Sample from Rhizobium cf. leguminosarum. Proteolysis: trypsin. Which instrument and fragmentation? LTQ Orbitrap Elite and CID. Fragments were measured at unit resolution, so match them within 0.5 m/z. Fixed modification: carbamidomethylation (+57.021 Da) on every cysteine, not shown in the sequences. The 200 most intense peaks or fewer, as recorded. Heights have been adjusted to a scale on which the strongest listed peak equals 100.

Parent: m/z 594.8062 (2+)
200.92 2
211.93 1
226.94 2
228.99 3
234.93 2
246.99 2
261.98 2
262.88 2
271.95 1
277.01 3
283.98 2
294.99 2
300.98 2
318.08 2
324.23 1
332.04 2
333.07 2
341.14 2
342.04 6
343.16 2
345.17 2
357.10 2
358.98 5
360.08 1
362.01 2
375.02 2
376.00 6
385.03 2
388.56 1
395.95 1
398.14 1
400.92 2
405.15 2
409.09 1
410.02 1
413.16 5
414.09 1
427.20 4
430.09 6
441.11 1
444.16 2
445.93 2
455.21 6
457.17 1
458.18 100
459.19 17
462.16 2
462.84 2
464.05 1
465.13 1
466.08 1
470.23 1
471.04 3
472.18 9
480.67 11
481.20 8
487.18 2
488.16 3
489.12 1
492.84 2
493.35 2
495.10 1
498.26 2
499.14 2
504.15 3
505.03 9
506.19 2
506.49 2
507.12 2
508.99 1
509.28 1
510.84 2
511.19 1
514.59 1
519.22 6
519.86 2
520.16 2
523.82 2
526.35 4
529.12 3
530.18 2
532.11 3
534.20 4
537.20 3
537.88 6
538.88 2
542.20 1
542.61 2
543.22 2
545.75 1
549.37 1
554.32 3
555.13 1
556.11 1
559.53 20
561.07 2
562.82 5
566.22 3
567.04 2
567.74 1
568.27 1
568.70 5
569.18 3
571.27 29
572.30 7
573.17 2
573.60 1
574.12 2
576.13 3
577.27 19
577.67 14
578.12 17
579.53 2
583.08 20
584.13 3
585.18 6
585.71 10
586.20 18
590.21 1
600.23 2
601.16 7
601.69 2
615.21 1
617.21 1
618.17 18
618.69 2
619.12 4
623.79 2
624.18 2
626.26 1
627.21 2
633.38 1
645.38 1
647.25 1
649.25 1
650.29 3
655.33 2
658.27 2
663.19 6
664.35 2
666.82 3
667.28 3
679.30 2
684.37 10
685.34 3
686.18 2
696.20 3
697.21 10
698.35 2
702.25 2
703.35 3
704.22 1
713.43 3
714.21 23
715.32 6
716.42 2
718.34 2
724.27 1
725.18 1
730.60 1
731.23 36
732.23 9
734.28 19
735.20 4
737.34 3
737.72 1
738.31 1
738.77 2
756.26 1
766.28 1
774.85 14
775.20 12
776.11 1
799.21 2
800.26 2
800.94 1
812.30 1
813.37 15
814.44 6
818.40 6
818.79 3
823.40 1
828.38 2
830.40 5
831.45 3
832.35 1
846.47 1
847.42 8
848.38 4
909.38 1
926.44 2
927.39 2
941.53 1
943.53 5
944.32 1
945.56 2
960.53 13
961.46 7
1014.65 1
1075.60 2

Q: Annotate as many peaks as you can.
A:
- 228.99: b2
- 261.98: y2
- 358.98: b3-NH3
- 360.08: b3-NH3 isotope
- 376.00: b3
- 458.18: y4
- 459.19: y4 isotope
- 480.67: y8++
- 488.16: b4-NH3
- 489.12: b4-NH3 isotope
- 505.03: b4
- 506.19: b4 isotope
- 571.27: y5
- 572.30: y5 isotope
- 585.71: precursor-H2O++
- 600.23: b5-H2O
- 601.16: b5-NH3
- 618.17: b5
- 684.37: y6
- 685.34: y6 isotope
- 714.21: b6-NH3
- 715.32: b6-NH3 isotope
- 731.23: b6
- 732.23: b6 isotope
- 813.37: y7
- 814.44: y7 isotope
- 927.39: b8
- 960.53: y8
- 961.46: y8 isotope

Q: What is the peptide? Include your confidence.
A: NNM[Oxidation]EIIPVSR, 0.99